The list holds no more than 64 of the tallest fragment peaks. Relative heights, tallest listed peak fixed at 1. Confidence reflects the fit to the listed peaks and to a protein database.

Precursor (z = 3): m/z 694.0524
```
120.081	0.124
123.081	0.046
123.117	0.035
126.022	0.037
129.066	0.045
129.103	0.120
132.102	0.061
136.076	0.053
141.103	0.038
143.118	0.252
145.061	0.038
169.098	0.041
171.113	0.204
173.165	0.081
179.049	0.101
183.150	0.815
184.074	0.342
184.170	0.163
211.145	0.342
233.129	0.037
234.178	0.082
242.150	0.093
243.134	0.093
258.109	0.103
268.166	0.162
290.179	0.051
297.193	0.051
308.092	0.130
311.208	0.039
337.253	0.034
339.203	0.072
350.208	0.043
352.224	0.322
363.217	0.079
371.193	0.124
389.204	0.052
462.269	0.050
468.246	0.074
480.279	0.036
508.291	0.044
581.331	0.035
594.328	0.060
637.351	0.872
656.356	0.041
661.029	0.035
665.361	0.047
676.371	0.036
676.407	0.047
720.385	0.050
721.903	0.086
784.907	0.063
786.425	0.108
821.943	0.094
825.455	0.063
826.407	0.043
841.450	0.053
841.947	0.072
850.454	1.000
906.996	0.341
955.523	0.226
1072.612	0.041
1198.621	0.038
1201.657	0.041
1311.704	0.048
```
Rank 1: VAPLGAELQESARQKLQEL
Chance of being right: 99%
Molecular formula: C90H154N26O30
Precursor mass error: +1.4 ppm
Cleavages seen: 12 of 18
Organism: Mus musculus
Precursor neutral mass: 2079.135 Da
Stretches of unproven order: S11-L16, Q17-E18
Labelled peaks:
y1: 132.102
a2: 143.118
b2: 171.113
internal-LGA: 242.150
y2-H2O: 243.134
internal-GAE: 258.109
b3: 268.166
internal-APLG: 339.203
y3-H2O: 371.193
y3: 389.204
internal-PLGAE: 468.246
internal-PLGAEL: 581.331
y17+++: 637.351
y11-H2O++: 656.356
y18+++: 661.029
y11++: 665.361
y12++: 721.903
y13++: 786.425
y14++: 821.943
y15-H2O++: 841.450
y15-NH3++: 841.947
y15++: 850.454
y16++: 906.996
y17++: 955.523
y9: 1072.612
y10: 1201.657
y11-H2O: 1311.704

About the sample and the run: Organism of origin: Mus musculus. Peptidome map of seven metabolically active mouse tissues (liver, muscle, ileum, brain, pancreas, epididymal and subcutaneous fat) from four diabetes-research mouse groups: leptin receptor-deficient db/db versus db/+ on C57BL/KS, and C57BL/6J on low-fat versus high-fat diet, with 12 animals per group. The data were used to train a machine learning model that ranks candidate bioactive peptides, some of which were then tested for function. The analysis was done without digesting the sample with a protease. The method of fragmentation was HCD.